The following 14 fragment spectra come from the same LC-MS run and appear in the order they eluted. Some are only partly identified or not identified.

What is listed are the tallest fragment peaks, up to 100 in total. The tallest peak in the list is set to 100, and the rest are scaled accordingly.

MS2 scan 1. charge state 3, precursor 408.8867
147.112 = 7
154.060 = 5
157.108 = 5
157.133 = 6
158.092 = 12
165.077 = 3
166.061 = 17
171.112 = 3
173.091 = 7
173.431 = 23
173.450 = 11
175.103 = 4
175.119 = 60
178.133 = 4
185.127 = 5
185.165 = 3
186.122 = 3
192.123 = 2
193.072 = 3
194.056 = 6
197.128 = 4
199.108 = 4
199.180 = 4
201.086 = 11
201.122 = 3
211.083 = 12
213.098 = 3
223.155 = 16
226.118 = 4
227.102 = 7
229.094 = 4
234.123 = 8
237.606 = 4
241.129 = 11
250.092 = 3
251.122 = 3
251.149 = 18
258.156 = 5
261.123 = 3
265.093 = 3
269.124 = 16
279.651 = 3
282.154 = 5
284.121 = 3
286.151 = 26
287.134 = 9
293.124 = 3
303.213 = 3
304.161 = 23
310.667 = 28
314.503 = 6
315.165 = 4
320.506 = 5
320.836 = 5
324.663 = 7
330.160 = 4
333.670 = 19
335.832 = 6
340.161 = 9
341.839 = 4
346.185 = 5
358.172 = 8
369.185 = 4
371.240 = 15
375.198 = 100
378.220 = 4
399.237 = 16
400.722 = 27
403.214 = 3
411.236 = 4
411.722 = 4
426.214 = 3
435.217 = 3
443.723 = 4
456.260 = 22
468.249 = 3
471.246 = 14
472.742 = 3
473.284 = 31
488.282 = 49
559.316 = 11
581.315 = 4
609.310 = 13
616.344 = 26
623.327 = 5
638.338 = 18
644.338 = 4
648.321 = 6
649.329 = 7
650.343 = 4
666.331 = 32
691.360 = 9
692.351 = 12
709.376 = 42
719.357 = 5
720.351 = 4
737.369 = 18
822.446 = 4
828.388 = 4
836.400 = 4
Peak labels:
y1	175.119
y2	304.161
y3	375.198
y4	488.282
y5	559.316
y6	616.344
b2	286.151
b3	399.237
b4	456.260
b5	609.310
b6	666.331
b6++	333.670
b7	737.369
b7++	369.185
y1-H2O	157.108
y1-NH3	158.092
y2-NH3	287.134
y3-NH3	358.172
b2-NH3	269.124
b6-H2O	648.321
b6-H2O++	324.663
b7-H2O	719.357
a2	258.156
a3	371.240
a5	581.315
a6	638.338
a7	709.376
precursor-NH3+++	403.214
int AL-CO	157.133
int IG	171.112
int AE-CO	173.091
int AL	185.127
int AE	201.086
int GH(+15.99)	211.083
Candidate peptides:
- REIGH(+15.99)GALAER (prob. 0.90)

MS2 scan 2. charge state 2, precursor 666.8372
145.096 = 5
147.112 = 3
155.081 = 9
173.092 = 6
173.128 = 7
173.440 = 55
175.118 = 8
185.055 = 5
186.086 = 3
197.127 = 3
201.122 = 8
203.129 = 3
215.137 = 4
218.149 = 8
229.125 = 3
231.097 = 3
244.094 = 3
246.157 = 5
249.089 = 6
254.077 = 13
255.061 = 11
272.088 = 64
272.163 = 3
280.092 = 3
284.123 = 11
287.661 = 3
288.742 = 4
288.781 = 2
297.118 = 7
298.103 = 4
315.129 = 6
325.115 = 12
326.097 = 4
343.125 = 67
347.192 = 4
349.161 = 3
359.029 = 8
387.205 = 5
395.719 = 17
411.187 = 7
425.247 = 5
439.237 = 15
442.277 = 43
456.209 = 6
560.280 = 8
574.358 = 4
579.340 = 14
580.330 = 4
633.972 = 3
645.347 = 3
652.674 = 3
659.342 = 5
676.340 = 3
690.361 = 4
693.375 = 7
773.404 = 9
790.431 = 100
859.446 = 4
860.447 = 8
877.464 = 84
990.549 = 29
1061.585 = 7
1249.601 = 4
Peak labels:
y1	175.118
y2	246.157
y4	442.277
y5	579.340
y6	693.375
y6++	347.192
y7	790.431
y7++	395.719
y8	877.464
y8++	439.237
y9	990.549
y10	1061.585
b2	272.088
b3	343.125
b4	456.209
y4-NH3	425.247
y7-NH3	773.404
y7-NH3++	387.205
y8-H2O	859.446
b2-H2O	254.077
b2-NH3	255.061
b3-H2O	325.115
b3-NH3	326.097
a2	244.094
a3	315.129
int LS-CO	173.128
int NA	186.086
int PV	197.127
int LS	201.122
int ALS	272.163
int PNH	349.161
Candidate peptides:
- (+42.01)-DNALSPNHPVAR (prob. 0.75)

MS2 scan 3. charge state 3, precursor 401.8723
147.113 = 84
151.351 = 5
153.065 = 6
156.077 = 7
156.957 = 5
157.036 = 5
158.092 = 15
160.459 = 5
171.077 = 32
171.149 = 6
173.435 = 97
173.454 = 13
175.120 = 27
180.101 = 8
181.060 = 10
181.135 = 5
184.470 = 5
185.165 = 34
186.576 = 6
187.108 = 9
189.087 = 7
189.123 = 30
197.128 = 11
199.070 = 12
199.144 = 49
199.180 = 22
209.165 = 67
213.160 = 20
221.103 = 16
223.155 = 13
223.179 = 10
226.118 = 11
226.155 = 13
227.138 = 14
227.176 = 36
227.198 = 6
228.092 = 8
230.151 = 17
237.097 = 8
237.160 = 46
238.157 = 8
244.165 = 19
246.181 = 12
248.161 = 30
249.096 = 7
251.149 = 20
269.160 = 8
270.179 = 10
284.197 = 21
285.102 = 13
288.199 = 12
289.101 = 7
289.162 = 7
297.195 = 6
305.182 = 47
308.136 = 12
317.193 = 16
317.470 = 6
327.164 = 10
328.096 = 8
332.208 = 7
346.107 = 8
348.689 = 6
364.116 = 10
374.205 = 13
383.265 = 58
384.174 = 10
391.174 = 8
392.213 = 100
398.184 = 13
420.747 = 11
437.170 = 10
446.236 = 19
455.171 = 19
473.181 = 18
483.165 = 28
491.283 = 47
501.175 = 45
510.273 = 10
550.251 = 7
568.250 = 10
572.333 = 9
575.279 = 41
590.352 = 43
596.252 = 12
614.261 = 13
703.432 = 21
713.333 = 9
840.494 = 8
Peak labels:
y1	147.113
y2	248.161
y3	305.182
y4	392.213
y5	491.283
y6	590.352
y7	703.432
y8	840.494
y8++	420.747
b3	364.116
b4	501.175
b5	614.261
b6	713.333
y2-H2O	230.151
y4-H2O	374.205
y6-H2O	572.333
b2-H2O	199.070
b3-H2O	346.107
b4-H2O	483.165
b5-H2O	596.252
a2	189.087
a4	473.181
int M(+15.99)HL	398.184
Candidate peptides:
- (+42.01)-SSM(+15.99)HLVVSGTK (prob. 0.90)

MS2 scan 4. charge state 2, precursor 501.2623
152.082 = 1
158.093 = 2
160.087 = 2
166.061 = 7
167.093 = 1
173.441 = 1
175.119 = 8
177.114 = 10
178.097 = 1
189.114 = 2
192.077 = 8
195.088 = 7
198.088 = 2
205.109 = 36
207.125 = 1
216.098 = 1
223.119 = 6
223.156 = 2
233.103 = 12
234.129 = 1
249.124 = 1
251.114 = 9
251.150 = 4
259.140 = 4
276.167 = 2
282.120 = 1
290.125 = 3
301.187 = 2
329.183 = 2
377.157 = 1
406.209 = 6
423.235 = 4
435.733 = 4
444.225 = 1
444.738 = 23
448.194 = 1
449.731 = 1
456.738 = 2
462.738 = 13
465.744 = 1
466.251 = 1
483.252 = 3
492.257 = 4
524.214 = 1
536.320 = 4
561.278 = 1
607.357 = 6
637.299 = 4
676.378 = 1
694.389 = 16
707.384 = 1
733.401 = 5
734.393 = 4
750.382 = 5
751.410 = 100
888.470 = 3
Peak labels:
y1	175.119
y2	276.167
y3	423.235
y4	536.320
y5	607.357
y6	694.389
y7	751.410
y8	888.470
y8++	444.738
b2	251.114
b4++	198.088
y1-NH3	158.093
y2-NH3	259.140
y3-NH3	406.209
y6-H2O	676.378
y7-H2O	733.401
y8-H2O++	435.733
b2-H2O	233.103
b3-H2O	290.125
b4-H2O	377.157
b5-H2O	448.194
b6-H2O	561.278
a2	223.119
precursor-H2O++	492.257
int HG-CO	167.093
int HG	195.088
int GSA	216.098
int FT	249.124
int HGS	282.120
int GSAI	329.183
Candidate peptides:
- (+42.01)-AHGSAIFTR (prob. 0.90)

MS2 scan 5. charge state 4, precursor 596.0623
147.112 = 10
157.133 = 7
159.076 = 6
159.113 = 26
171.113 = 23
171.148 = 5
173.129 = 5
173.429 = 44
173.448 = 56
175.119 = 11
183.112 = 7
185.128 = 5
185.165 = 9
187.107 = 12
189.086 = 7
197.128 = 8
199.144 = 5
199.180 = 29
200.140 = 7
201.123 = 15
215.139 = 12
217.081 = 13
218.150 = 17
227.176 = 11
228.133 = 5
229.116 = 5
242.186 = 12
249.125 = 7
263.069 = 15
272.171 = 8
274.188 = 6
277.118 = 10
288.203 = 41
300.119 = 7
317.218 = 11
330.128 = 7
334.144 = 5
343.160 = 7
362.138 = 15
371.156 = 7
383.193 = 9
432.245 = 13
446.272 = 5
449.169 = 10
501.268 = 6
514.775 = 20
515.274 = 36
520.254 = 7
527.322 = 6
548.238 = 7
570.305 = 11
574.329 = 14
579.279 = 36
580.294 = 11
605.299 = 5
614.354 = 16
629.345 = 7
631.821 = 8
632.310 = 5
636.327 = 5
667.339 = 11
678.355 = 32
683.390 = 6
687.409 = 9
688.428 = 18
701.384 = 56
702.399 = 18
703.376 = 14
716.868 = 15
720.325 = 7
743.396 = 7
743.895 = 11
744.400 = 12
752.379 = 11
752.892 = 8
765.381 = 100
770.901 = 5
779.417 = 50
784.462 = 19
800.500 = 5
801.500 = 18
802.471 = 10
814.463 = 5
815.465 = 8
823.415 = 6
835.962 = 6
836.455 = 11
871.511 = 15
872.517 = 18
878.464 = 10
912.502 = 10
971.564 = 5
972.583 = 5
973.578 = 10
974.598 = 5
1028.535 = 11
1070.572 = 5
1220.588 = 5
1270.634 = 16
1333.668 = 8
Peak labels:
y1	147.112
y2	218.150
y3	317.218
y3++	159.113
y4	432.245
y5	579.279
y6	678.355
y7	765.381
y7++	383.193
y8	878.464
b2	171.113
b5	527.322
b8	784.462
b13++	716.868
b14++	752.379
y2-H2O	200.140
y2-NH3	201.123
y6-CH4SO	614.354
y7-CH4SO	701.384
y8-CH4SO	814.463
int SVM(+15.99)	334.144
int VM(+15.99)D	362.138
int SVM(+15.99)D	449.169
Candidate peptides:
- VALKDGSIKEFEN(+0.98)AISVM(+15.99)DVAK (prob. 0.90)

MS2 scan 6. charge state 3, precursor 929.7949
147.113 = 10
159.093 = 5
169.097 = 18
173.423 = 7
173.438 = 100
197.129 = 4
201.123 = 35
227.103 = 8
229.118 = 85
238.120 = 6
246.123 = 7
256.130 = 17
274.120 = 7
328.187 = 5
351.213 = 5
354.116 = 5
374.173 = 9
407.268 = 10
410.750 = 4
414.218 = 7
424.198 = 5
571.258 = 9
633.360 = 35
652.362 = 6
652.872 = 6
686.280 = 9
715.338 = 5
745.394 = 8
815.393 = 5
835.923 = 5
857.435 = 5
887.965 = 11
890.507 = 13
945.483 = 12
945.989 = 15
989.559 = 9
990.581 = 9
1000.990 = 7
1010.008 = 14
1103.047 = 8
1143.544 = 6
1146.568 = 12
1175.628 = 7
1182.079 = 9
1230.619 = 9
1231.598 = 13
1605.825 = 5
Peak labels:
y1	147.113
y3	407.268
y5	633.360
y7	890.507
y8	989.559
y10	1175.628
y11++	652.362
y13++	745.394
y16++	887.965
y17++	945.483
y18++	1010.008
y19++	1103.047
y20++	1146.568
y21++	1182.079
y22++	1230.619
b2	229.118
b3	328.187
y18-H2O++	1000.990
a2	201.123
int PA	169.097
int VP	197.129
int EP	227.103
int PAS-H2O	238.120
int SW-CO	246.123
int PAS	256.130
int SW	274.120
int PEF	374.173
int PASWEN(+0.98)	686.280
immonium W	159.093
y17++ 13C	945.989
Candidate peptides:
- VEVPASWEN(+0.98)AVDADKGEVKEPEFIK (prob. 0.95)

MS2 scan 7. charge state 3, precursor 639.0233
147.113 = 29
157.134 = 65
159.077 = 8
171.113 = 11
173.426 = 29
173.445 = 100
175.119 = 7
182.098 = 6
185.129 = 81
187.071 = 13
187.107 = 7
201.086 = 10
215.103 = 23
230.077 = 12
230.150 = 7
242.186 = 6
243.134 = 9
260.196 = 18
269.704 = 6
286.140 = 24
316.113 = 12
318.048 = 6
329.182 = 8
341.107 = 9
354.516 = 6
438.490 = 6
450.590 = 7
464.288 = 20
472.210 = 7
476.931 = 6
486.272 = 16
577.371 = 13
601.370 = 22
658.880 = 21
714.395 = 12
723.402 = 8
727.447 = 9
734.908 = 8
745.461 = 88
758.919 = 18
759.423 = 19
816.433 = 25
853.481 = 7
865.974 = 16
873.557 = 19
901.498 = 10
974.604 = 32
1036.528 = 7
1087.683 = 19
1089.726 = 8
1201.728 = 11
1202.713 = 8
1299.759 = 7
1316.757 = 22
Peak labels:
y1	147.113
y2	260.196
y4	464.288
y5	577.371
y7	745.461
y8	873.557
y9	974.604
y10	1087.683
y11	1201.728
y11++	601.370
y12	1316.757
y12++	658.880
y13++	723.402
y14++	758.919
y15++	816.433
y16++	865.974
y17++	901.498
b2	185.129
y2-H2O	242.186
y13-H2O++	714.395
a2	157.134
int DA-CO	159.077
int AV	171.113
int DA	187.071
int VD-CO	187.107
int AE	201.086
int VD	215.103
int N(+0.98)N	230.077
int TK	230.150
int AVD	286.140
int DAE	316.113
int NLT	329.182
int PALGF	486.272
y14++ 13C	759.423
Candidate peptides:
- IAVDAEN(+0.98)NLTKPALGFIK (prob. 0.75)
- IAVDAENN(+0.98)LTKPALGFIK (prob. 0.25)
These differ only in where the modification sits.

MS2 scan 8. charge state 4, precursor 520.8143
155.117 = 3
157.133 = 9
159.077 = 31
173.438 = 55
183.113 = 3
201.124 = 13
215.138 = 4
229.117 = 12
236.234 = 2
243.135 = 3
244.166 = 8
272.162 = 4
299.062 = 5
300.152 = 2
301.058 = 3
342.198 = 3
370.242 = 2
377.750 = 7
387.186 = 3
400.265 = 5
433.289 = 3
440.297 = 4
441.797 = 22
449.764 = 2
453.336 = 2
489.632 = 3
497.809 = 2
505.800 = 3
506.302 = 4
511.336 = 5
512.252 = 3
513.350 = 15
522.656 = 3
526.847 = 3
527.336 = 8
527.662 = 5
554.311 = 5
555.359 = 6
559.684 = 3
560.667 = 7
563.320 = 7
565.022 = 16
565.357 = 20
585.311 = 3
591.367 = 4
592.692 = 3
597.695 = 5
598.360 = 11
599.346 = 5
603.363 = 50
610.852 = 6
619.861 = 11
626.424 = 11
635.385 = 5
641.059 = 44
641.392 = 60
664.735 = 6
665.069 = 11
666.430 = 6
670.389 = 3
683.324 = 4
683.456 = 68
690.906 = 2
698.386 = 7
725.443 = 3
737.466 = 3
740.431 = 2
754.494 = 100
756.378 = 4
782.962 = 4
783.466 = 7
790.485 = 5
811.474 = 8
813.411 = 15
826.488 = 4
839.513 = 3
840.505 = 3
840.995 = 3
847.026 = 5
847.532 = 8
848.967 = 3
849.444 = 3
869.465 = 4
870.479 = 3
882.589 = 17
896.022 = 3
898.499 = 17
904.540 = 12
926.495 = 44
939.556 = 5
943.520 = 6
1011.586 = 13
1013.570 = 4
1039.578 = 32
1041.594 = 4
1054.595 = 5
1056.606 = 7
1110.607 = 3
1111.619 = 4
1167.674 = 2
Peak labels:
y2	244.166
y3	400.265
y4	513.350
y6	683.456
y7	754.494
y7++	377.750
y8	882.589
y8++	441.797
y10++	526.847
y11++	591.367
y13+++	489.632
y14++	790.485
y15++	847.026
y15+++	565.022
y16++	904.540
y16+++	603.363
y17+++	641.059
y18+++	664.735
b2	159.077
b3	272.162
b4	387.186
b8	898.499
b16+++	560.667
y6-NH3	666.430
y7-NH3	737.466
y8-NH3++	433.289
y16-NH3++	896.022
int ID-CO	201.124
int ID	229.117
int GIKA	370.242
int GLIR	440.297
y15+++ 13C	565.357
y17+++ 13C	641.392
y18+++ 13C	665.069
y15++ 13C	847.532
Candidate peptides:
- SAIDILREEGIKAGLIRPK with an M+1 precursor (prob. 0.99)

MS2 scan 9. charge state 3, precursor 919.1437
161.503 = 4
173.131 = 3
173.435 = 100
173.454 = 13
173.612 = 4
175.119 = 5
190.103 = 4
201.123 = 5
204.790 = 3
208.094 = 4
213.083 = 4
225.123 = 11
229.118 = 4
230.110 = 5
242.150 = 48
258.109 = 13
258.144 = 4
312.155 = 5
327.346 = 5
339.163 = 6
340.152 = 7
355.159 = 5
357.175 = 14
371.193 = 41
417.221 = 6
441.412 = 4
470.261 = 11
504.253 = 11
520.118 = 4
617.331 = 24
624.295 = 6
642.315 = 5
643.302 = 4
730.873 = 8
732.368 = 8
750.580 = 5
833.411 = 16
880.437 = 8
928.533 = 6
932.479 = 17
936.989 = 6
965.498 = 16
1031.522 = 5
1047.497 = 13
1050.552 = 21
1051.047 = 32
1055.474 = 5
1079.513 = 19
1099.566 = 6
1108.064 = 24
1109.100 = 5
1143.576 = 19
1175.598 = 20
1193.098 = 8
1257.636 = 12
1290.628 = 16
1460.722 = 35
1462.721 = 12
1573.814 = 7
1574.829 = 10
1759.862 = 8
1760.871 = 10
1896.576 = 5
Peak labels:
y1	175.119
y4	417.221
y5	504.253
y6	617.331
y7	732.368
y8	833.411
y9	932.479
y10	1047.497
y11	1175.598
y12	1290.628
y14	1460.722
y14++	730.873
y15	1573.814
y17	1759.862
y17++	880.437
y18++	936.989
y19++	965.498
y21++	1050.552
y22++	1108.064
y23++	1143.576
y25++	1257.636
b2	242.150
b3	371.193
b4	470.261
b2-NH3	225.123
int VT	201.123
int EV	229.118
int QE	258.109
int LSG	258.144
int QEV	357.175
y21++ 13C	1051.047
y15 13C	1574.829
y17 13C	1760.871
Candidate peptides:
- IQEVAN(+0.98)GLGLGEIGLDKDVTDLSGGQR (prob. 0.95)

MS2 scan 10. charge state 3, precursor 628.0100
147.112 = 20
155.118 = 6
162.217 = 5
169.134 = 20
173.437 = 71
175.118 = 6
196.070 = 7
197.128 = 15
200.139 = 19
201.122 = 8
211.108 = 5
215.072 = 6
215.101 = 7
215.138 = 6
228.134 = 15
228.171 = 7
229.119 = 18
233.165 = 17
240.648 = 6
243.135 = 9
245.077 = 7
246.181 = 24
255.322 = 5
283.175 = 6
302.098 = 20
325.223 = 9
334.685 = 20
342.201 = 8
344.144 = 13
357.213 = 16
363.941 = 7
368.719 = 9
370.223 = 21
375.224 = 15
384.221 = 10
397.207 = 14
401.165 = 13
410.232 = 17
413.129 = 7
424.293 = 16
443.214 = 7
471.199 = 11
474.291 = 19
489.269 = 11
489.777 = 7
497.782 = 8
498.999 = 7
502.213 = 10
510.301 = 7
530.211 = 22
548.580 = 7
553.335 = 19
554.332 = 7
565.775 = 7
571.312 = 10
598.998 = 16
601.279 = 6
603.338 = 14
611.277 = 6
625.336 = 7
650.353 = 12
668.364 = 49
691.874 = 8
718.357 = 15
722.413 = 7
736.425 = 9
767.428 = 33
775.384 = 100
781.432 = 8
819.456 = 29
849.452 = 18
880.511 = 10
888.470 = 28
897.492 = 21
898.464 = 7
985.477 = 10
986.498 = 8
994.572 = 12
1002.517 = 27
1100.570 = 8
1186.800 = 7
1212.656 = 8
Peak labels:
y1	147.112
y2	246.181
y3	375.224
y4	474.291
y5	603.338
y6	718.357
y7	775.384
y8	888.470
y9	1002.517
b2	197.128
b3	325.223
b4	424.293
b5	553.335
b6	668.364
b6++	334.685
b7	767.428
b7++	384.221
b8	880.511
b9	994.572
b9++	497.782
b10++	554.332
y2-H2O	228.171
y3-H2O	357.213
y9-NH3	985.477
b6-H2O	650.353
b9-NH3++	489.269
a2	169.134
int AK	200.139
int VE-CO	201.122
int VE-H2O	211.108
int DV	215.101
int LN	228.134
int VE	229.119
int ED	245.077
int GDE	302.098
int VED	344.144
int GDEV	401.165
int VEDV	443.214
Candidate peptides:
- (+26.02)-VAKVEDVLNIGDEVEVK (prob. 0.85)

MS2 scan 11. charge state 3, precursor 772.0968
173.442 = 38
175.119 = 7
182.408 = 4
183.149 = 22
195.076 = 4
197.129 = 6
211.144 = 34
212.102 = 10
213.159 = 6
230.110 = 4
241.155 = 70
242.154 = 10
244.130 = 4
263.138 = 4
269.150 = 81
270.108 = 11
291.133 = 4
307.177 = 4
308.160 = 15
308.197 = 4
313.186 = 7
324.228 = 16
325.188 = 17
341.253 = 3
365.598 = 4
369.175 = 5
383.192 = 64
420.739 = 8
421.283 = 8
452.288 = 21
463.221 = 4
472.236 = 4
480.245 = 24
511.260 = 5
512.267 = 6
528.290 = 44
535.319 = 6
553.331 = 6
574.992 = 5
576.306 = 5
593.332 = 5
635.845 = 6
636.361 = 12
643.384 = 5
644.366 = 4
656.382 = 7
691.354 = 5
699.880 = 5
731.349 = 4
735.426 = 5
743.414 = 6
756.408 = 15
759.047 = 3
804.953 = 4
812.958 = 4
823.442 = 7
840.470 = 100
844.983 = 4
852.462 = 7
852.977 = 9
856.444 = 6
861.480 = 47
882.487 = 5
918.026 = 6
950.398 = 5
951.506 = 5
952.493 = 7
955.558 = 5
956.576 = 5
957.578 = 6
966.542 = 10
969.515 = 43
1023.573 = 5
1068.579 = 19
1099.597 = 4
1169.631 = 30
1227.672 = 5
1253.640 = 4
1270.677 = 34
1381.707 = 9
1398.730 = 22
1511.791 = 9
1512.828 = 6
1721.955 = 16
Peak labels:
y1	175.119
y4	528.290
y5	656.382
y6	743.414
y7	840.470
y7++	420.739
y8	969.515
y9	1068.579
y10	1169.631
y11	1270.677
y11++	635.845
y12	1398.730
y12++	699.880
y13++	756.408
y14++	812.958
y15	1721.955
y15++	861.480
y16++	918.026
y17++	966.542
y18++	1023.573
b2	269.150
b3	383.192
b4	480.245
b5	593.332
y4-NH3	511.260
y7-NH3	823.442
y8-H2O	951.506
y8-NH3	952.493
y11-NH3	1253.640
y12-NH3	1381.707
y12-NH3++	691.354
y15-NH3++	852.977
b4-NH3	463.221
b5-NH3	576.306
a2	241.155
int PL-CO	183.149
int PL	211.144
int NP	212.102
int PLP	308.197
int PSK	313.186
int LPL	324.228
int NPL	325.188
int PLPL	421.283
int PLLQ	452.288
int PLLQT	553.331
Candidate peptides:
- (+26.02)-IENPLPLLQTTVEPSKPQQR (prob. 0.80)

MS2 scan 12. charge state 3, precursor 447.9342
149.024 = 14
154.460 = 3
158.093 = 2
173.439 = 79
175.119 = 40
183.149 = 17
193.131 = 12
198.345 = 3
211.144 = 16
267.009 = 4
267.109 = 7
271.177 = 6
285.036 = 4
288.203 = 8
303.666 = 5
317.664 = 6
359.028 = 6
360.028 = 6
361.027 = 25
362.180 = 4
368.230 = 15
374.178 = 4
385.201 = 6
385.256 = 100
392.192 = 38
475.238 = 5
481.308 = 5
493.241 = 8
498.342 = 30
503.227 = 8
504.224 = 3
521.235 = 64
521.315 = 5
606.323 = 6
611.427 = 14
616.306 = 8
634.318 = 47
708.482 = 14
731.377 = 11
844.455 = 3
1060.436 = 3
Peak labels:
y1	175.119
y2	288.203
y3	385.256
y3++	193.131
y4	498.342
y5	611.427
y6	708.482
b3	392.192
b4	521.235
b5	634.318
b5++	317.664
b6	731.377
b7	844.455
y1-NH3	158.093
y2-NH3	271.177
y3-NH3	368.230
y4-NH3	481.308
b3-H2O	374.178
b4-H2O	503.227
b5-H2O	616.306
a4	493.241
a5	606.323
int LP-CO	183.149
int LP	211.144
int HE	267.109
Candidate peptides:
- (+26.02)-IDHELPLIPLR (prob. 0.85)

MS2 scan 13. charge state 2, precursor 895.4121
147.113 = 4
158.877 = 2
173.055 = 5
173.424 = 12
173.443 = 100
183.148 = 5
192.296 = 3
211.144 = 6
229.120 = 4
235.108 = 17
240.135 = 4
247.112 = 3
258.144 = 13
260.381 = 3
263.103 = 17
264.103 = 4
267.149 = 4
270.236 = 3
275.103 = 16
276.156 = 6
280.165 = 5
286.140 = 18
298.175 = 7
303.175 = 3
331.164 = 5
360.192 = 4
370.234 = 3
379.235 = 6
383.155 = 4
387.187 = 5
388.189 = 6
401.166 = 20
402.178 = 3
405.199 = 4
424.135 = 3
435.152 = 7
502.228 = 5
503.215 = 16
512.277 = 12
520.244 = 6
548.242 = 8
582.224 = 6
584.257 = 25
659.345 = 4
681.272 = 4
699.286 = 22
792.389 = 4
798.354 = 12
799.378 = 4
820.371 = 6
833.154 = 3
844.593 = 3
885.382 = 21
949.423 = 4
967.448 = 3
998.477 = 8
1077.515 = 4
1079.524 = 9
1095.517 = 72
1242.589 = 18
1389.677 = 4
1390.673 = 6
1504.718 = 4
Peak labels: nothing assigned
Candidate peptides: unidentified

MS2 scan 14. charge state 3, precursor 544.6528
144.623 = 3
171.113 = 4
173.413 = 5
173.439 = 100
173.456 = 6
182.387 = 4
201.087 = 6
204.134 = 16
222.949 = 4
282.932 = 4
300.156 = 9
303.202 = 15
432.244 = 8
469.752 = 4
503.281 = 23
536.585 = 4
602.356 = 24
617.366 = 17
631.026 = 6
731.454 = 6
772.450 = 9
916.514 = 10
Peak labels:
y2	204.134
y3	303.202
y4	432.244
y5	503.281
y6	602.356
y8	772.450
b5	617.366
b8	916.514
int GI	171.113
int AE	201.087
int IEG	300.156
Candidate peptides:
- KIVEFIEGIVAEVGK with an M+1 precursor (prob. 0.99)

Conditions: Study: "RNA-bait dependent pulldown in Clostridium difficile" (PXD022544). The sample was obtained from Clostridioides difficile 630. Recorded for this sample: strain: 630; material: cell lysate; extract: RNA-bait pull-down eluate (streptavidin beads). The protease here was trypsin. Acquisition details: instrument Orbitrap Fusion, fragmentation HCD.